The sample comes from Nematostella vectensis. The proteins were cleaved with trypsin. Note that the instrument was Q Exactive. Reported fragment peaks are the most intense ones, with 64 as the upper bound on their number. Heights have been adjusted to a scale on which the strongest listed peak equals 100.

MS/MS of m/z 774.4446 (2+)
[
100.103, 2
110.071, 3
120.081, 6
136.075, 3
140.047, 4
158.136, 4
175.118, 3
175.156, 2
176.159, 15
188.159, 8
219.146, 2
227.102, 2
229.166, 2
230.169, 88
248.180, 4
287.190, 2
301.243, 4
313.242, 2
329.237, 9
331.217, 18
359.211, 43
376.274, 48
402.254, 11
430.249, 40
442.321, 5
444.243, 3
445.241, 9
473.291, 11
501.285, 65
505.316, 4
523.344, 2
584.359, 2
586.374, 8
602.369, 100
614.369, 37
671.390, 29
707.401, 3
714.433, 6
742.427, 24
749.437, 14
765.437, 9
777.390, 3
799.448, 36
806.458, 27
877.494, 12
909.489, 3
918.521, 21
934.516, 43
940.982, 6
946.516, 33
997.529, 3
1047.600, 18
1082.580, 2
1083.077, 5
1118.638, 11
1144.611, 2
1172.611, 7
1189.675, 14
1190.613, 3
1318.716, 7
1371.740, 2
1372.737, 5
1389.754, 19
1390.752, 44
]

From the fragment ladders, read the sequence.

Neutral precursor mass: 1546.875 Da, from m/z 774.4446 at charge 2+.

y fragments, read from the C-terminus, starting with one water and one proton (19.018):
y1 376.274: +357.256 = K(+229.16)
y2 505.316: +129.042 = E
y3 602.369: +97.053 = P
y4 749.437: +147.068 = F
y5 806.458: +57.021 = G
y6 877.494: +71.036 = A
y7 934.516: +57.022 = G
y8 1047.600: +113.084 = L/I
y9 1118.638: +71.038 = A
y10 1189.675: +71.037 = A
MH+ exceeds the last y ion by 358.21, corresponding to E with the terminal +229.16

We read the b series from the N-terminus, starting from a proton (1.007):
b1 359.211: +358.204 = E with the terminal +229.16
b2 430.249: +71.038 = A
b3 501.285: +71.036 = A
b4 614.369: +113.084 = L/I
b5 671.390: +57.021 = G
b6 742.427: +71.037 = A
b7 799.448: +57.021 = G
b8 946.516: +147.068 = F
b10 1172.611: +226.095 = a gap (could be E + P, in either order)
MH+ less water exceeds the last b ion by 357.26, corresponding to K(+229.16)

Spectrum assigned to [+229.1629]-EAALGAGFPEK[+229.1629] (calc. 1546.876 Da). Note that the steps do not separate L from I.

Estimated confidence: almost certain, 99%
Identified fragments: imm F (120.081), internal PE (227.102), cleaved tag (230.169), a1 (331.217), b1 (359.211), y1 (376.274), a2 (402.254), b2 (430.249), a3 (473.291), b3 (501.285), y2 (505.316), y3-H2O (584.359), a4 (586.374), y3 (602.369), b4 (614.369), b5 (671.390), a6 (714.433), b6 (742.427), y4 (749.437), parent-H2O²⁺ (765.437), b7 (799.448), y5 (806.458), y6 (877.494), a8 (918.521), y7 (934.516), b8 (946.516), y8 (1047.600), y9 (1118.638), a10 (1144.611), b10 (1172.611), y10 (1189.675)